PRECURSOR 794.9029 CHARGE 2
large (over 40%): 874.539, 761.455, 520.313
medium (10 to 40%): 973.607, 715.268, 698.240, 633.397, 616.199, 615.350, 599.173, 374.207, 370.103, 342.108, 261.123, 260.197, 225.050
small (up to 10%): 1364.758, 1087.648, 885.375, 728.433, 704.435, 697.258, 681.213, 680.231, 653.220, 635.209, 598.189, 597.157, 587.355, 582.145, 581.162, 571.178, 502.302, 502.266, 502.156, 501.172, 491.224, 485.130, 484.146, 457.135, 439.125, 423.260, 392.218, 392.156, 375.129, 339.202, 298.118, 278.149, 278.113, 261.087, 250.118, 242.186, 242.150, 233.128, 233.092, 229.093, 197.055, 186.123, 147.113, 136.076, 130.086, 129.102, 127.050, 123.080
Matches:
1) SDYNNVIGALPYLK and a sodium ion in place of a proton (+21.982 Da), position not fixed by the fragments | fairly high, 90%
Observed mass: 1587.791 Da
Peak labels: 147.113 = y1, 260.197 = y2, 423.260 = y3, 520.313 = y4, 633.397 = y5, 704.435 = y6, 761.455 = y7, 874.539 = y8, 973.607 = y9, 1087.648 = y10, 1364.758 = y12, 225.050 = b2, 502.156 = b4, 616.199 = b5, 715.268 = b6, 885.375 = b8, 129.102 = y1-H2O, 130.086 = y1-NH3, 242.186 = y2-H2O, 502.302 = y4-H2O, 370.103 = b3-H2O, 484.146 = b4-H2O, 485.130 = b4-NH3, 598.189 = b5-H2O, 599.173 = b5-NH3, 697.258 = b6-H2O, 698.240 = b6-NH3, 197.055 = a2, 229.093 = internal NN, 233.128 = internal PY-CO, 242.150 = internal IGA, 250.118 = internal YN-CO, 261.123 = internal PY, 278.113 = internal YN, 339.202 = internal GALP, 374.207 = internal LPY, 392.156 = internal YNN, 491.224 = internal YNNV, 136.076 = Y immonium

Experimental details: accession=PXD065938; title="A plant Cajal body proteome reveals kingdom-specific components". Sampled organism(s): Nicotiana benthamiana. The sample: material: leaf; extract: streptavidin-enriched biotinylated proteins; treatment: biotin labelling; method: Q Exactive HF, top7; pooled peak list. Proteins were proteolysed with trypsin. Multiply charged fragments may be listed at their singly charged m/z, since the data were charge-deconvoluted.